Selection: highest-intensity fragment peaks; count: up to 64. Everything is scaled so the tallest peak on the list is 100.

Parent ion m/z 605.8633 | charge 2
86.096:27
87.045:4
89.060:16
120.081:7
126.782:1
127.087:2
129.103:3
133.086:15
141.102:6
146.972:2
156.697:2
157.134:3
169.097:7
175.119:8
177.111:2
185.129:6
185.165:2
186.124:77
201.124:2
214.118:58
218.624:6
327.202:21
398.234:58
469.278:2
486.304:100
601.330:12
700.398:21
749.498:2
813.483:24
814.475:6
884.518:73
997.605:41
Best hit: NVIAIVDPLTR
Certainty: confident
Chemical formula: C54H95N15O16; Mass error: +3.2 ppm; Cleavages seen: 7 of 10; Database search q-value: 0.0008; Protein: UDP-glucose:glycoprotein glucosyltransferase 2 (UGGT2, Q9NYU1); Location: 966-976; Protein's organism: Homo sapiens
Matched peaks:
86.096:27 [imm(L/I)]
87.045:4 [?]
89.060:16 [?]
120.081:7 [?]
126.782:1 [?]
127.087:2 [?]
129.103:3 [?]
133.086:15 [?]
141.102:6 [?]
146.972:2 [?]
156.697:2 [?]
157.134:3 [internal IA-CO]
169.097:7 [?]
175.119:8 [y1]
177.111:2 [?]
185.129:6 [internal IA]
185.165:2 [?]
186.124:77 [a2]
201.124:2 [?]
214.118:58 [b2]
218.624:6 [?]
327.202:21 [b3]
398.234:58 [?]
469.278:2 [y4-NH3]
486.304:100 [y4]
601.330:12 [y5]
700.398:21 [y6]
749.498:2 [?]
813.483:24 [y7]
814.475:6 [?]
884.518:73 [y8]
997.605:41 [y9]

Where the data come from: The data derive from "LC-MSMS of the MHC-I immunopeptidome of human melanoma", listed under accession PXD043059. Species sampled: Homo sapiens. No protease step here; the peptides were measured undigested. The mass spectrometer was orbitrap.